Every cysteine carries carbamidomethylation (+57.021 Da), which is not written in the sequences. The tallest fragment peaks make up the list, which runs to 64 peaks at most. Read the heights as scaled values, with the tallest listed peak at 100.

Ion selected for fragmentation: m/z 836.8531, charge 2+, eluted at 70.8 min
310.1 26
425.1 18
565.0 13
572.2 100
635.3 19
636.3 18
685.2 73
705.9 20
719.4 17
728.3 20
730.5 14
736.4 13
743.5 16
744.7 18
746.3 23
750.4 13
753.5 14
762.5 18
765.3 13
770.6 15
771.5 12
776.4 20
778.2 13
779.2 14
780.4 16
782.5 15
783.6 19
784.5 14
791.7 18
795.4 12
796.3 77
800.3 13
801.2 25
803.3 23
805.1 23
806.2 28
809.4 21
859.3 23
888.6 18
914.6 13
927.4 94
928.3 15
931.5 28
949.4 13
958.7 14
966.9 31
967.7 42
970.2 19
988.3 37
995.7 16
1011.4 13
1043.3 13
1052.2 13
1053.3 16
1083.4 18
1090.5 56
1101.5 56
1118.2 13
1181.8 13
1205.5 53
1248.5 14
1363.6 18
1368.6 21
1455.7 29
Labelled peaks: 310.1 y3 +GPH | 425.1 y4 +D | 572.2 y5 +F | 685.2 y6 +I | 927.4 y8 +IE | 1090.5 y9 +Y | 1205.5 y10 +D | 1368.6 y11 +Y | 1455.7 y12 +S | 746.3 b6 | 859.3 b7 +I | 988.3 b8 +E | 1101.5 b9 +I | 1248.5 b10 +F | 1363.6 b11 +D | 728.3 b6-H2O | 1083.4 b9-H2O | 928.3 y8 13C
Ranked matches: {"GCSYDYIEIFDGPH": 0.99}
PTMs: only the fixed ones
Theoretical neutral mass: 1671.6875 Da
Precursor mass error: +2.5 ppm
Intensity explained: 45%
Neutral mass: 1671.692 Da

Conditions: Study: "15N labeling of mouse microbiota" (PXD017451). Sample conditions: organism: Mus musculus gut microbiota; material: stool; treatment: 15N-labelled diet; mixture: labelled sample plus unlabelled day 0 reference. Digestion protease: trypsin. Instrument: LTQ Orbitrap Elite (fragmentation by CID). Fragments were measured at unit resolution, so match them within 0.5 m/z.